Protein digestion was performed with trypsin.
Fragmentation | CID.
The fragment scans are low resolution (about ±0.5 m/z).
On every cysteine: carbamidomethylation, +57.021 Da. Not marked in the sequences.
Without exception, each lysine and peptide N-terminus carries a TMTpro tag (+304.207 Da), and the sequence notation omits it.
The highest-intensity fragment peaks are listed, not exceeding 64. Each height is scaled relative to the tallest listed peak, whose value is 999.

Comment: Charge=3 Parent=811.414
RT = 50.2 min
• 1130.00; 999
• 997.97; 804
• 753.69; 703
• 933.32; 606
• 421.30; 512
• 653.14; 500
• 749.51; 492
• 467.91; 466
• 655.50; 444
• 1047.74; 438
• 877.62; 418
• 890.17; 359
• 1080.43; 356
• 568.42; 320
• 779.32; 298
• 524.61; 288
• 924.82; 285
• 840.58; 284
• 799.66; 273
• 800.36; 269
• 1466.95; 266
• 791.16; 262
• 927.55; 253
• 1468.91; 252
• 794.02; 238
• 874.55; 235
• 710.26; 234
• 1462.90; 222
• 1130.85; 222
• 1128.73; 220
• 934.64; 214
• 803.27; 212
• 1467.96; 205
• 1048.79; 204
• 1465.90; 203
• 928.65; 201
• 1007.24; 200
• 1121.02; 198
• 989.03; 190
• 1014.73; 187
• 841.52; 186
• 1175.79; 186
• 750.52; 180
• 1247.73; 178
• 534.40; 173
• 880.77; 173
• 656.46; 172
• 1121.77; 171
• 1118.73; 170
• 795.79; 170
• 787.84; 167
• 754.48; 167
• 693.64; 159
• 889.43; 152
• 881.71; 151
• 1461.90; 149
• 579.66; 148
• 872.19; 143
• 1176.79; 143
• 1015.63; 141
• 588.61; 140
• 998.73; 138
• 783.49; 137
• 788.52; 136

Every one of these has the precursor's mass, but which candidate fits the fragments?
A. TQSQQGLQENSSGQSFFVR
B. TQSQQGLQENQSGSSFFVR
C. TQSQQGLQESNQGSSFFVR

A, that is, TQSQQGLQENSSGQSFFVR.

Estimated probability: 99%
Interpreted peaks: 1130.00 -> b18^2, 753.69 -> b11^2, 933.32 -> b15^2, 421.30 -> y3, 653.14 -> b9^2, 749.51 -> b4, 467.91 -> b6^2, 655.50 -> y5, 1047.74 -> b7, 877.62 -> b5, 1080.43 -> b17^2, 568.42 -> y4, 840.58 -> y7, 927.55 -> y8, 710.26 -> b10^2, 1128.73 -> y10, 934.64 -> b6, 1048.79 -> b7+i, 841.52 -> y7+i, 1175.79 -> b8, 750.52 -> b4+i, 534.40 -> b2, 880.77 -> b14-18^2, 656.46 -> y5+i, 693.64 -> y12^2, 1176.79 -> b8+i, 783.49 -> y6